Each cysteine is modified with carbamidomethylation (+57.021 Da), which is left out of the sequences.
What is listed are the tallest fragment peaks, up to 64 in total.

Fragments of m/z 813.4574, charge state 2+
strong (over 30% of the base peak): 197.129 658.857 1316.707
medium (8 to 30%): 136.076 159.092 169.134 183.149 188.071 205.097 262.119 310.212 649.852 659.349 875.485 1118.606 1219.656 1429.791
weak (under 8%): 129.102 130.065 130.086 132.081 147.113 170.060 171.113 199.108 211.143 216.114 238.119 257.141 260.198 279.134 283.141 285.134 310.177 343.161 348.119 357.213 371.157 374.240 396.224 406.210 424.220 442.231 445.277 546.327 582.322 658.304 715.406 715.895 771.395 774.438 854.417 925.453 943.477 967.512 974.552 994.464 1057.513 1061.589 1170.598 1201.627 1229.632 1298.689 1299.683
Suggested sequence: VPIPTGSVTDLTANLK [firm, 99%]
Mass error: -2.1 ppm | Share of listed intensity explained: 71% | Precursor neutral mass: 1624.900 Da | Order not fixed by the main ion series: V1-P2
Peak identities: 129.102: y1-H2O | 130.086: y1-NH3 | 147.113: y1 | 169.134: a2 | 171.113: int. PT-CO | 183.149: int. PI-CO | 197.129: b2 | 199.108: int. PT | 211.143: int. PI | 260.198: y2 | 310.212: b3 | 343.161: int. PTGS | 357.213: y3-NH3 | 374.240: y3 | 442.231: int. PTGSV | 445.277: y4 | 546.327: y5 | 649.852: y13-H2O(2+) | 658.857: y13(2+) | 715.406: y14(2+) | 774.438: y7 | 875.485: y8 | 967.512: b10 | 974.552: y9 | 1061.589: y10 | 1118.606: y11 | 1219.656: y12 | 1298.689: y13-H2O | 1299.683: y13-NH3 | 1316.707: y13 | 1429.791: y14

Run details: The protease here was trypsin. The mass spectrometer used was Q Exactive, with HCD as the fragmentation method.